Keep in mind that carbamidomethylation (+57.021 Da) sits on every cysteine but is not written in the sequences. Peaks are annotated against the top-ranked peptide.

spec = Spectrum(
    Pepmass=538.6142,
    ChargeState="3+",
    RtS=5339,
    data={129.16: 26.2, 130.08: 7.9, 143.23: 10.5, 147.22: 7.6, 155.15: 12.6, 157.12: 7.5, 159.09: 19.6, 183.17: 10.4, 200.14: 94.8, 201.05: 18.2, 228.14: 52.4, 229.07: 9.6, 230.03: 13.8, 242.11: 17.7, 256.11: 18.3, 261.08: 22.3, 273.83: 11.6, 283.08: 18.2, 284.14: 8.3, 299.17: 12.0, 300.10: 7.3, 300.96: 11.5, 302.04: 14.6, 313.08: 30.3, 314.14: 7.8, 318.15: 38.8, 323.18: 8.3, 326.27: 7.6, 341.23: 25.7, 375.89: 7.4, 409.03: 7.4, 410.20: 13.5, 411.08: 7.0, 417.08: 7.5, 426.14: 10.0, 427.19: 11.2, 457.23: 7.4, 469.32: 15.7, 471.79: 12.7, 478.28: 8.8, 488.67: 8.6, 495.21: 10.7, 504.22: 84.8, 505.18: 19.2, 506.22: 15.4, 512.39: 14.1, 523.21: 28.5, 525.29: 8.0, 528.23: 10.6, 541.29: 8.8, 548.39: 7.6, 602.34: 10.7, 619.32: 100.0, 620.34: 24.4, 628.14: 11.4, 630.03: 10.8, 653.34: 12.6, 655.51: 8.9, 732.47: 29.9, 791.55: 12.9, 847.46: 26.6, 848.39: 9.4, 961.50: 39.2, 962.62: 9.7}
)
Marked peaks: 147.22 -> y1 +K, 261.08 -> y2 +N, 318.15 -> y3 +G, 504.22 -> y4 +W, 619.32 -> y5 +D, 732.47 -> y6 +L, 847.46 -> y7 +D, 961.50 -> y8 +N, 228.14 -> b2 +NI, 341.23 -> b3 +I, 469.32 -> b4 +Q, 653.34 -> b6 +AL, 129.16 -> y1-H2O, 323.18 -> b3-H2O, 200.14 -> a2, 512.39 -> a5, 159.09 -> immonium W, 505.18 -> y4 M+1, 620.34 -> y5 M+1, 848.39 -> y7 M+1, 962.62 -> y8 M+1
Possible identities:
- NIIQALNDLDWGNK - 0.99
Modifications: none | Elemental formula: C71H112N20O23 | Calculated mass: 1612.8209 Da | Matched intensity: 58% | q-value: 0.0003 | Residues the ladder does not order: N1-I2, A5-L6

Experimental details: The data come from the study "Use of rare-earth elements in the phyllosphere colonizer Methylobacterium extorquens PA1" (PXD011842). Sampled organism(s): Methylorubrum extorquens PA1. Experimental condition: strain: PA1; material: bacterial cells. Proteolytic enzyme: trypsin. Instrument: Orbitrap Fusion; fragmentation: HCD. MS2 resolution: low (0.5 m/z tolerance).